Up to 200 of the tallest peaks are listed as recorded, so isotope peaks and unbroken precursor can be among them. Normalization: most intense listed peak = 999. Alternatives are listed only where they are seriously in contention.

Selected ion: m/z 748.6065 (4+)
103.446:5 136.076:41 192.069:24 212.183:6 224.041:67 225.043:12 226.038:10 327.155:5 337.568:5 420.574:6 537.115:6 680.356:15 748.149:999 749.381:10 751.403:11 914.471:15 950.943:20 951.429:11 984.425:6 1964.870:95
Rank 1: RPEDTDM[Oxidation]VIFRENTEDIYAGIEYAK
Conf.: 60%
Close rivals: none found
Observed mass: 2990.397 Da
Fragment annotation: 136.076 [imm Y], 680.356 [y6], 751.403 [y7], 914.471 [y8], 950.943 [y16-H2O²⁺], 1964.870 [b16]

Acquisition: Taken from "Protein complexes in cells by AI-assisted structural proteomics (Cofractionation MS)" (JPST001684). The sample was sourced from Bacillus subtilis subsp. subtilis str. 168. Recorded for this sample: strain: 168. Cleavage enzyme: trypsin. Spectra from Q Exactive.